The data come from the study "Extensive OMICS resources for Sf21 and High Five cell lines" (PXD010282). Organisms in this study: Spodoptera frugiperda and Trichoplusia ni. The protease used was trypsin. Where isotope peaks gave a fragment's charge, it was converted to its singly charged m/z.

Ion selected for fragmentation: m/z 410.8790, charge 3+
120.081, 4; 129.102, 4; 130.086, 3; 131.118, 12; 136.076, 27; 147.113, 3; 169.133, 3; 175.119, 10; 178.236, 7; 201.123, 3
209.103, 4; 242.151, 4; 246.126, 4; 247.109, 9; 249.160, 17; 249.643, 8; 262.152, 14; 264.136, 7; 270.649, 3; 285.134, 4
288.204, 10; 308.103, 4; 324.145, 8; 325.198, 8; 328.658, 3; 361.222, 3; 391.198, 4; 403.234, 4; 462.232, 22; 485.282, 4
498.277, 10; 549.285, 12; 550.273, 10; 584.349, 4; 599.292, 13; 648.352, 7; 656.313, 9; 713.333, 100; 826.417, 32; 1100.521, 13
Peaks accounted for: 175.119 [y1 +R], 262.152 [y2 +S], 391.198 [y3 +E], 462.232 [y4 +A], 599.292 [y5 +H], 656.313 [y6 +G], 328.658 [y6 2+], 713.333 [y7 +G], 826.417 [y8 +I], 242.151 [b2 +IQ], 1100.521 [y10-NH3], 550.273 [y10-H2O 2+], 209.103 [HA internal], 136.076 [imm. Y]
Proposed sequence: IQYIGGHAESR [secure, 99%]
PTMs: none; Calculated mass: 1229.6153 Da; Bonds covered: 9 of 10; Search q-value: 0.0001; Protein: Mediator of RNA polymerase II transcription subunit 25 (LOC113493892, A0A7E5VHJ5); Protein positions: 93-103; Precursor neutral mass: 1229.615 Da; Order taken from the database: I1-Q2